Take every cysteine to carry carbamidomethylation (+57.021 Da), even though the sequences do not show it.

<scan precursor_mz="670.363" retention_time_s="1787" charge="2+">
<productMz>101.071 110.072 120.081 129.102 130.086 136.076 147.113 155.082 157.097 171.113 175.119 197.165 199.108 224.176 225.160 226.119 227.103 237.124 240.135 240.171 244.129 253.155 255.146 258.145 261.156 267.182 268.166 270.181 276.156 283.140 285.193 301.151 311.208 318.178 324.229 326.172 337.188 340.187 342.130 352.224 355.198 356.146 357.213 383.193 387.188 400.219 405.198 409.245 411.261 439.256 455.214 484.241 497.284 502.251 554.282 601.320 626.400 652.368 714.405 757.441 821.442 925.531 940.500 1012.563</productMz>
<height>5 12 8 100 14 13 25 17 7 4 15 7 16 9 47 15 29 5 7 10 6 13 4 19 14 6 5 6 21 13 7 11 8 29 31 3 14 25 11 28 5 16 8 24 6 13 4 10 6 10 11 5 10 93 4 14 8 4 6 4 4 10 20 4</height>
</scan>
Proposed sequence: [Carbamyl]-KLDPEIVPEEK
Reliability: very strong, 99%
Modified residues: carbamylation on the N-terminus | Elemental formula: C59H98N14O21 | Explained intensity: 49% | Taxon: Homo sapiens | Measured neutral mass: 1338.711 Da | Stretches of unproven order: K1-L2, P4-E5
Ions assigned: [(129.102, "y1-H2O"), (130.086, "y1-NH3"), (147.113, "y1"), (258.145, "y2-H2O"), (267.182, "b2-H2O"), (268.166, "b2-NH3"), (276.156, "y2"), (285.193, "b2"), (326.172, "internal LDP"), (340.187, "internal PEI"), (342.130, "internal DPE"), (356.146, "internal PEE"), (383.193, "b3-NH3"), (387.188, "y3-H2O"), (400.219, "b3"), (405.198, "y3"), (439.256, "internal PEIV"), (455.214, "internal LDPE"), (484.241, "y4-H2O"), (502.251, "y4"), (601.320, "y5"), (714.405, "y6"), (821.442, "b7-NH3"), (940.500, "y8")]

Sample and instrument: The sample under study is from Homo sapiens. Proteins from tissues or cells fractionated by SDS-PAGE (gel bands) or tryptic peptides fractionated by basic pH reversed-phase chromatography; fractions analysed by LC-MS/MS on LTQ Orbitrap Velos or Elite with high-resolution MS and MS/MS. Sample details: clinical group: histologically normal; time: adult; material: CD4+ T cells; extract: basic reversed-phase peptide fractionation; method: basic reversed-phase fractionation, LTQ Orbitrap Velos; fraction: 10. Cleavage enzyme: trypsin. Note that fragmentation was by HCD.